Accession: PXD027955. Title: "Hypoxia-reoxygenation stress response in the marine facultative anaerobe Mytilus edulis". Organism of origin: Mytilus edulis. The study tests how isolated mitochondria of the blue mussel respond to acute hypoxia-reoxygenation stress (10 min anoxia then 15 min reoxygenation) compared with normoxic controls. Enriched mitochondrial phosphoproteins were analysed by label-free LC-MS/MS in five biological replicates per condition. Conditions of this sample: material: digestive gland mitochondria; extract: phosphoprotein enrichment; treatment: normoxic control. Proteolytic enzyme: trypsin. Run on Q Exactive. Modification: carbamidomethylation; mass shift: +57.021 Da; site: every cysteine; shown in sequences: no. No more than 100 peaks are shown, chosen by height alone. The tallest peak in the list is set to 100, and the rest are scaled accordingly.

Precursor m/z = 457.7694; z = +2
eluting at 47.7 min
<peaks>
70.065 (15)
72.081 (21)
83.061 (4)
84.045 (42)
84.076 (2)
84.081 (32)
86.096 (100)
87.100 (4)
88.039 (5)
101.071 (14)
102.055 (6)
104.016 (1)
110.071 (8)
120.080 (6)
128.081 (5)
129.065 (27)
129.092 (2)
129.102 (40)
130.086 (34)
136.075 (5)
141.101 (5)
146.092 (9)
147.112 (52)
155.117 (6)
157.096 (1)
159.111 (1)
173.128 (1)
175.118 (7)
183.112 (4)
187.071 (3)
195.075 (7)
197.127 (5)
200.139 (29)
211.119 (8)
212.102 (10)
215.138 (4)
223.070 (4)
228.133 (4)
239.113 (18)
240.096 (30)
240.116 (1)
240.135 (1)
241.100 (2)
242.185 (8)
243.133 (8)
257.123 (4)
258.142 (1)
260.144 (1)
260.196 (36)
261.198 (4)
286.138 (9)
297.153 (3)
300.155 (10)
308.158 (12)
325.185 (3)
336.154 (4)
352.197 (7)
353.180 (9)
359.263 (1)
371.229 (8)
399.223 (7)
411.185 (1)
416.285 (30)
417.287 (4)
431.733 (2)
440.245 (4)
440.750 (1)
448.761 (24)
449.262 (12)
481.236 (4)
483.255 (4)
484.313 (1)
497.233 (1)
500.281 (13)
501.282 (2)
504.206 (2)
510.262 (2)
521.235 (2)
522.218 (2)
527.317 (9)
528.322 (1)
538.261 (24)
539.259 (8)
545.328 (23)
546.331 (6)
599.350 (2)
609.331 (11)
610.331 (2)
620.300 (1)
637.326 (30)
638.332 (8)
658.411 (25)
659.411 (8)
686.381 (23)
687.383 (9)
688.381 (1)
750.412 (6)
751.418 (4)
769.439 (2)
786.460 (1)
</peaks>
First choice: QQLEGVLK
Confidence in the match: 0.99
Monoisotopic mass: 913.5233 Da | Intensity explained: 70% | Residues whose order the peaks leave open: none
Marked peaks: 72.081 [V immonium], 84.045 [E-H2O immonium], 84.081 [K-NH3 immonium], 86.096 [L/I immonium], 87.100 [L/I immonium 13C], 101.071 [a(1)+], 102.055 [E immonium], 129.102 [y(1)-H2O+], 130.086 [y(1)-NH3+], 147.112 [y(1)+], 157.096 [internal-GV], 187.071 [internal-EG], 215.138 [internal-LE-CO], 239.113 [b(2)-H2O+], 240.096 [b(2)-NH3+], 240.116 [b(2)-H2O+ 13C], 241.100 [b(2)-NH3+ 13C], 242.185 [y(2)-H2O+], 243.133 [internal-LE], 257.123 [b(2)+], 260.196 [y(2)+], 261.198 [y(2)+ 13C], 286.138 [internal-EGV], 300.155 [internal-LEG], 352.197 [b(3)-H2O+], 353.180 [b(3)-NH3+], 359.263 [y(3)+], 399.223 [internal-LEGV], 416.285 [y(4)+], 417.287 [y(4)+ 13C], 448.761 [parent-H2O++], 449.262 [parent-H2O++ 13C], 481.236 [b(4)-H2O+], 527.317 [y(5)-H2O+], 528.322 [y(5)-H2O+ 13C], 538.261 [b(5)-H2O+], 545.328 [y(5)+], 546.331 [y(5)+ 13C], 637.326 [b(6)-H2O+], 638.332 [b(6)-H2O+ 13C], 658.411 [y(6)+], 659.411 [y(6)+ 13C], 750.412 [b(7)-H2O+], 751.418 [b(7)-H2O+ 13C], 769.439 [y(7)-NH3+]